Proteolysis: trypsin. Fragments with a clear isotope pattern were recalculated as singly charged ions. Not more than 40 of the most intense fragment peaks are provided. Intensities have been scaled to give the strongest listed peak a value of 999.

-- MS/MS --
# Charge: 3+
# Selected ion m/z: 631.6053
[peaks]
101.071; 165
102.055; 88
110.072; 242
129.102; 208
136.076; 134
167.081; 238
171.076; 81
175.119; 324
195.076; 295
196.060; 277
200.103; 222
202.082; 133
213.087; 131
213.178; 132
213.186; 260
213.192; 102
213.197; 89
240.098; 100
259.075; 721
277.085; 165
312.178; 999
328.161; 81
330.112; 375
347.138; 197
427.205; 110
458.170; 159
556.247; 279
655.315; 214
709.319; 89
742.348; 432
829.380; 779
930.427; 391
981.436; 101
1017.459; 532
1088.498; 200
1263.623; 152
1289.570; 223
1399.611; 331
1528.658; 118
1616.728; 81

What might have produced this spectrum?
  EM[Oxidation]AQQSNASTSSVEDHR 0.99

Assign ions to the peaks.
101.07: immonium Q; 102.06: a1; 110.07: immonium H; 175.12: y1; 200.10: int(AQ); 202.08: int(SN); 213.09: b2-CH4SO; 259.08: b2-H2O; 277.09: b2; 312.18: y2; 328.16: y5++; 330.11: b3-H2O; 347.14: int(M[Oxidation]AQ); 427.21: y3; 458.17: b4-H2O; 556.25: y4; 655.32: y5; 709.32: y13++; 742.35: y6; 829.38: y7; 930.43: y8; 1017.46: y9; 1088.50: y10; 1289.57: y12; 1399.61: y13-H2O; 1528.66: y14-NH3; 1616.73: y15